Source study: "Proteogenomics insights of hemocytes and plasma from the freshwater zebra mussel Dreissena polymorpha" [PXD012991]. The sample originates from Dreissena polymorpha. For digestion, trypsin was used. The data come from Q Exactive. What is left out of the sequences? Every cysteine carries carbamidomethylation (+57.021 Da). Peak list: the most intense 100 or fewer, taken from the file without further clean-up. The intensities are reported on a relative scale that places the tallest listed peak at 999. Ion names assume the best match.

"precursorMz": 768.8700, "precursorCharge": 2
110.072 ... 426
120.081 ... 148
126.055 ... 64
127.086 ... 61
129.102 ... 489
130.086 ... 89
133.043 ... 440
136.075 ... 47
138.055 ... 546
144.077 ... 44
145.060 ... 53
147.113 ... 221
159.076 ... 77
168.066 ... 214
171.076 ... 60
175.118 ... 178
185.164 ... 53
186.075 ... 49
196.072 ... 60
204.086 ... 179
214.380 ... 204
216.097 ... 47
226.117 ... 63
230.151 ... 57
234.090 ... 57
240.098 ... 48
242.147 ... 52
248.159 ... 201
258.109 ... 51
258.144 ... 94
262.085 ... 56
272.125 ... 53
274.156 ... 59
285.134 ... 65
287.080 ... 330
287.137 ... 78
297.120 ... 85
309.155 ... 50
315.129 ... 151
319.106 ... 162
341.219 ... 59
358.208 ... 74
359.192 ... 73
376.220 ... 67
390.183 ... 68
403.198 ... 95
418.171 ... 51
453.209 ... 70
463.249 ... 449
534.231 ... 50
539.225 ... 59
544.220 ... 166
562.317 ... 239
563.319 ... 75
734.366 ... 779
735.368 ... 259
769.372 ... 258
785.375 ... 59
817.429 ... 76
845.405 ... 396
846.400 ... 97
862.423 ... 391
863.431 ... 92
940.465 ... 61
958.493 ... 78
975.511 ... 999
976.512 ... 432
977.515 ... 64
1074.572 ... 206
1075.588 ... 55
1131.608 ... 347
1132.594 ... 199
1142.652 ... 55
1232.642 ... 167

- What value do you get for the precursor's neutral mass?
  From (m/z − 1.00728) × 2 we get 1535.725 Da.

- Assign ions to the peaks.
  * 147.11 = y1 +K
* 248.16 = y2 +T
* 376.22 = y3 +Q
* 463.25 = y4 +S
* 562.32 = y5 +V
* 734.37 = y7 +GD
* 862.42 = y8 +Q
* 975.51 = y9 +L
* 1074.57 = y10 +V
* 1131.61 = y11 +G
* 1232.64 = y12 +T
* 145.06 = b2 +GS
* 129.10 = y1-H2O
* 130.09 = y1-NH3
* 230.15 = y2-H2O
* 358.21 = y3-H2O
* 359.19 = y3-NH3
* 845.41 = y8-NH3
* 287.08 = b3-H2O
* 544.22 = b6-H2O
* 159.08 = int TG
* 216.10 = int SQ
* 234.09 = int CT-CO
* 242.15 = int LQ
* 258.14 = int TGV
* 262.09 = int CT
* 272.13 = int GDV
* 319.11 = int CTG
* 341.22 = int VLQ
* 418.17 = int CTGV
* 133.04 = imm(C(cam))
* 563.32 = y5 isotope
* 735.37 = y7 isotope
* 863.43 = y8 isotope
* 976.51 = y9 isotope
* 977.52 = y9 2nd isotope

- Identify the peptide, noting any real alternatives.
  * GSCTGVLQGDVSQTK: 0.99

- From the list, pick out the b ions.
  b2.

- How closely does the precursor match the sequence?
  Calculated m/z: 768.8698; error: +0.3 ppm.